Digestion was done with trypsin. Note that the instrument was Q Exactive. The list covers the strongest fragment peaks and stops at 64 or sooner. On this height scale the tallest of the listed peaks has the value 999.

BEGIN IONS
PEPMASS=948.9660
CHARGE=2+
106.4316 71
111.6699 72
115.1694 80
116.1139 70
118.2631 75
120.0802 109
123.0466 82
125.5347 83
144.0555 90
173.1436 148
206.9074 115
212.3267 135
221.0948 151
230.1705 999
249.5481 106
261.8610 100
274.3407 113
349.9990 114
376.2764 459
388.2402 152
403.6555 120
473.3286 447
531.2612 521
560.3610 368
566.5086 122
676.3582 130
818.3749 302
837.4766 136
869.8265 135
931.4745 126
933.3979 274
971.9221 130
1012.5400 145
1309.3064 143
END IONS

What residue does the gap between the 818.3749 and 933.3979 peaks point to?
The two peaks differ by 115.0230; this matches aspartate (D), residue mass 115.0269.

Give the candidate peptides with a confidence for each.
[TMT6plex]-GEDATDDQFESPK[TMT6plex]
Assignment confidence: confident

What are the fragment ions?
376.2764 (y1), 473.3286 (y2), 560.3610 (y3), 531.2612 (b3), 818.3749 (b6), 933.3979 (b7), 388.2402 (a2), 120.0802 (imm. F), 230.1705 (whole tag)